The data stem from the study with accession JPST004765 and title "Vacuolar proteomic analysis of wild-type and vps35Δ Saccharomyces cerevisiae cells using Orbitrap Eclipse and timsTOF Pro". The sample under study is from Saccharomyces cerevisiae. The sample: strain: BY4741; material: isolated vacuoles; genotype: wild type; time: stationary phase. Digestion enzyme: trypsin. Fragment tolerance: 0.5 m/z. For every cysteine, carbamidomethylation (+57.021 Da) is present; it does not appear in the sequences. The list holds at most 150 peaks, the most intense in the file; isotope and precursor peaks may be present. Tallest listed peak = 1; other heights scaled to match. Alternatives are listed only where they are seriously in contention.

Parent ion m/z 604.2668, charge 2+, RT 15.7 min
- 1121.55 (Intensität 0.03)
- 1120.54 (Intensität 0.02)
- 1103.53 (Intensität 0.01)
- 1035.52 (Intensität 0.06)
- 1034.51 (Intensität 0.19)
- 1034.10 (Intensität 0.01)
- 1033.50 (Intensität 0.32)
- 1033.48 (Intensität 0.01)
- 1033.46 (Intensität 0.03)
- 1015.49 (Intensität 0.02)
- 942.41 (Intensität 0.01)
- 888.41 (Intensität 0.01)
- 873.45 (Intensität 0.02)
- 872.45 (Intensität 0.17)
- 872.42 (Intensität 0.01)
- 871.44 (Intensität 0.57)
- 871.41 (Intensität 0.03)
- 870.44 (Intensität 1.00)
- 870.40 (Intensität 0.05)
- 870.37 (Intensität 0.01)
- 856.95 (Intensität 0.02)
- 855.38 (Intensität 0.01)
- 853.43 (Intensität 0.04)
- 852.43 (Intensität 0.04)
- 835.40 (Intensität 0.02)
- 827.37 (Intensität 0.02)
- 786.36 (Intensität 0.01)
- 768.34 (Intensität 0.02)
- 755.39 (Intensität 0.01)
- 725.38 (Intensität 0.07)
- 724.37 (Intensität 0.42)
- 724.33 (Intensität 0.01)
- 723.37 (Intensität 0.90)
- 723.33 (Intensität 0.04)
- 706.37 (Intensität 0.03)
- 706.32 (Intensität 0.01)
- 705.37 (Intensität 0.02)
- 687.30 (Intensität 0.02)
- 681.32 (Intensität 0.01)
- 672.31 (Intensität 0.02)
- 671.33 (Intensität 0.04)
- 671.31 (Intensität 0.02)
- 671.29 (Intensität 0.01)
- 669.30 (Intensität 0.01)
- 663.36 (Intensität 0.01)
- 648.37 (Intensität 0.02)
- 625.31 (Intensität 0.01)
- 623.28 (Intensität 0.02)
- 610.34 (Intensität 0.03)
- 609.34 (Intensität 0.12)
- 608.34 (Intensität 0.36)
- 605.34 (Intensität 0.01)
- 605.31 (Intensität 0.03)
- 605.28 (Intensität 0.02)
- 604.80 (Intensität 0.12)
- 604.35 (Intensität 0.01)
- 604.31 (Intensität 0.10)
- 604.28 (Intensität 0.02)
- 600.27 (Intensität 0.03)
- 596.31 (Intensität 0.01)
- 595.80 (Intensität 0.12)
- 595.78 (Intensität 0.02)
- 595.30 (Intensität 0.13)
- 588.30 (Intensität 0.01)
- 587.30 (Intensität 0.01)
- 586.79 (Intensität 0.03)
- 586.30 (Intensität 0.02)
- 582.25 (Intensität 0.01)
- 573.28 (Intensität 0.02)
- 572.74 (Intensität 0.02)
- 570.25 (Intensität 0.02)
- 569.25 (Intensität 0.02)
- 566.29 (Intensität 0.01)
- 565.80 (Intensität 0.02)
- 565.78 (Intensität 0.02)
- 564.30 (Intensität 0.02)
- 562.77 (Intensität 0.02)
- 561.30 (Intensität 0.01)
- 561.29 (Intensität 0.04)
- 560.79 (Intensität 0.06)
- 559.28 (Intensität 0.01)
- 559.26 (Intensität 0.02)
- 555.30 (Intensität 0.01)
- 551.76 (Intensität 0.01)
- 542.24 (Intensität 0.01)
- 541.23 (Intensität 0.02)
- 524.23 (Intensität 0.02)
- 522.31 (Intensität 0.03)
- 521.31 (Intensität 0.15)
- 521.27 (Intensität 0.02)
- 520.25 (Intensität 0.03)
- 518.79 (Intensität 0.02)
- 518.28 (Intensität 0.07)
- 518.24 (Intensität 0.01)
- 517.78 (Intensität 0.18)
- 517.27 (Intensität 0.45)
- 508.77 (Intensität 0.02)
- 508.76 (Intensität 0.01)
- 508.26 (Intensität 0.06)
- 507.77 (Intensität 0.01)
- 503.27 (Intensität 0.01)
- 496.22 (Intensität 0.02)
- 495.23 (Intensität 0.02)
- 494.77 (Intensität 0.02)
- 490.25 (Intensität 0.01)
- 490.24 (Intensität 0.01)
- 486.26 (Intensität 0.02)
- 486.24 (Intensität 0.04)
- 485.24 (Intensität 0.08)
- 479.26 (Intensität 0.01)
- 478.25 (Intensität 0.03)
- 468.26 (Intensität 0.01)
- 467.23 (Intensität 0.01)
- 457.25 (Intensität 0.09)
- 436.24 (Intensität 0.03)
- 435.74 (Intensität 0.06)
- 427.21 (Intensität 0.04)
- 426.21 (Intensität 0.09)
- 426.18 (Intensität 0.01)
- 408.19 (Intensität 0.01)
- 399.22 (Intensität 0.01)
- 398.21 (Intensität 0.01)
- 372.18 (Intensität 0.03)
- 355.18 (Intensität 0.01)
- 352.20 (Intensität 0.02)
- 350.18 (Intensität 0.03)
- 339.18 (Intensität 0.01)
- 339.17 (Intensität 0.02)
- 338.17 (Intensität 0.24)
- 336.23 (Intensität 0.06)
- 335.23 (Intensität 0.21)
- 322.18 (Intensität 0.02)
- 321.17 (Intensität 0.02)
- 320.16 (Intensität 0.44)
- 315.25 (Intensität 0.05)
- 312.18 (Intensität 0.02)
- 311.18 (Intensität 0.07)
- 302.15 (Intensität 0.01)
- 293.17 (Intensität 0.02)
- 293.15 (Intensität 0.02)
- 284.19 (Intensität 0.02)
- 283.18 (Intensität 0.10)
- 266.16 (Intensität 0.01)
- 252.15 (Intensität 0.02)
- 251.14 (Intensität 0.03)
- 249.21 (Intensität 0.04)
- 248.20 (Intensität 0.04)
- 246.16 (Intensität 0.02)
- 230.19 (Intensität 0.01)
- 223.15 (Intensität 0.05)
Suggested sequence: SSYFDSWSTK
Estimated confidence: almost certain, 99%
Modified residues: none | Theoretical neutral mass: 1206.5193 Da | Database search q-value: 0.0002 | Protein: Meiotic sister chromatid recombination protein 1 (MSC1, Q03104) | Location: 162-171 | Organism: Saccharomyces cerevisiae | Stretches of unproven order: T9-K10
Fragment annotation: 248.20 = y2, 335.23 = y3, 521.31 = y4, 608.34 = y5, 723.37 = y6, 870.44 = y7, 435.74 = y7^2+, 1033.50 = y8, 517.27 = y8^2+, 1120.54 = y9, 560.79 = y9^2+, 338.17 = b3, 485.24 = b4, 600.27 = b5, 687.30 = b6, 706.37 = y6-17, 852.43 = y7-18, 853.43 = y7-17, 320.16 = b3-18, 457.25 = a4, 595.30 = p-18^2+, 522.31 = y4 iso1, 609.34 = y5 iso1, 724.33 = y6 iso1, 871.41 = y7 iso1